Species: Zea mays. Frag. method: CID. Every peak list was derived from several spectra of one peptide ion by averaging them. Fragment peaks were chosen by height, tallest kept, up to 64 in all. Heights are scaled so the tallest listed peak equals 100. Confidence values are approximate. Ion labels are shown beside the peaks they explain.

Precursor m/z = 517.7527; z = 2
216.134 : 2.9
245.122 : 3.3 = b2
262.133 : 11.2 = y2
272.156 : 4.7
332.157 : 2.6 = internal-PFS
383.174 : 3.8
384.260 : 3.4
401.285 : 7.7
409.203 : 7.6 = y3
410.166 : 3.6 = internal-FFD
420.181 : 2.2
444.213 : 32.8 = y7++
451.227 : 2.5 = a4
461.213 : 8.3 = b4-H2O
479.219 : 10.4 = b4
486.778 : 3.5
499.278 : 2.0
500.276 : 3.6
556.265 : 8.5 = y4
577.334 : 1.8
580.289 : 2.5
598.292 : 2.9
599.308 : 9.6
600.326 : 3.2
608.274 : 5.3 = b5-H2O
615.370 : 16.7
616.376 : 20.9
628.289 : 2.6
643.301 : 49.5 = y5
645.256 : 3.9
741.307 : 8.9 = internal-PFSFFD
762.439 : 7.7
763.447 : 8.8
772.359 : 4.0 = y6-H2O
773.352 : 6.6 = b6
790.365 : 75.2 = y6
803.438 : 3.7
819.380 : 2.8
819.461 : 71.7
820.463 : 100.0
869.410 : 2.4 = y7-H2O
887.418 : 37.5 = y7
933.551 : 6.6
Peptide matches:
* FPFSFFDK (high)
Mods: none; Calculated mass: 1033.4909 Da; Matched intensity: 48%